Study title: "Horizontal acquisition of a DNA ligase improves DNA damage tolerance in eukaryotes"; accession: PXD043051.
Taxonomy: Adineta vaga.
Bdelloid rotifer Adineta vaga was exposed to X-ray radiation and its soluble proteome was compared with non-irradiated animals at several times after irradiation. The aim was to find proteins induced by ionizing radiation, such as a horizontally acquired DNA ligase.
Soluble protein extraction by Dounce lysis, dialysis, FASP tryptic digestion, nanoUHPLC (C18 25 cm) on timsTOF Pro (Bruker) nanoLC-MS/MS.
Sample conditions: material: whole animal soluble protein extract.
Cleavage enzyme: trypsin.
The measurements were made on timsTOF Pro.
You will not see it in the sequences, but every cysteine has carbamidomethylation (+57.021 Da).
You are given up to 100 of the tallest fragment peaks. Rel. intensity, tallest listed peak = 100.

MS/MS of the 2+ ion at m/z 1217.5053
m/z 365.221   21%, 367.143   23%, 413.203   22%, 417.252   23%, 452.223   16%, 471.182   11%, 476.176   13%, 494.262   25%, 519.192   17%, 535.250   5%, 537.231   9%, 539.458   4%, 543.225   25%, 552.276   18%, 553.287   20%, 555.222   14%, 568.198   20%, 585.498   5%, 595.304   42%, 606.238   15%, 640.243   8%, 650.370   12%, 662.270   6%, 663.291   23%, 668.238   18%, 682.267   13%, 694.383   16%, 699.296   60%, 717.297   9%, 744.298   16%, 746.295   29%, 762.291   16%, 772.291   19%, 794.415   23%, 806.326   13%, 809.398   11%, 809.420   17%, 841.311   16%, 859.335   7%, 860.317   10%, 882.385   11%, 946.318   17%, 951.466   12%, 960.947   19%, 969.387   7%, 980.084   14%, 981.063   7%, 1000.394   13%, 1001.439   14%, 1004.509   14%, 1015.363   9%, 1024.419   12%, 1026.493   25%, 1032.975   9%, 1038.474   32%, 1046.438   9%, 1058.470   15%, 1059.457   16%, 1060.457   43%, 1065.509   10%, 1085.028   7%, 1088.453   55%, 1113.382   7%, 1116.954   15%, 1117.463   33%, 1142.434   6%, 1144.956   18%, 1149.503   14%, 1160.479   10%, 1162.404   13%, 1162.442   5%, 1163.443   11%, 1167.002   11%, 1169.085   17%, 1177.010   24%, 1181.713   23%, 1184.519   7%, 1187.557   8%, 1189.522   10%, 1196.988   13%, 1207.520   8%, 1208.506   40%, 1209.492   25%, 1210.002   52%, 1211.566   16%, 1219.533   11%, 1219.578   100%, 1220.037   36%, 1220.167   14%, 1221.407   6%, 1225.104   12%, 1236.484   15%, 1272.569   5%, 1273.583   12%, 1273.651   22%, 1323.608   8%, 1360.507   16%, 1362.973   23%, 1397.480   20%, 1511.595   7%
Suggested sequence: DSGGPGDICSSESFNDDVTEFAK (confidence 99%)
Mods: only the fixed ones
Calculated mass: 2432.9914 Da
Cleavages seen: 11 of 22
Observed mass: 2432.996 Da
Order not fixed by the main ion series: D1-G4, P5-G6, D7-I8, S10-E12, S13-F14, N15-D16, F21-K23
Fragment annotation:
b8	699.296
y5	595.304
parent-H2O++	1208.506
y9	1038.474
y4	494.262
y3	365.221
b7-H2O	568.198
y6	694.383
y19++	1059.457
b9-H2O	841.311
b6	471.182
y7	809.398
b11-H2O	1015.363
b9	859.335
y11	1272.569
b12	1162.442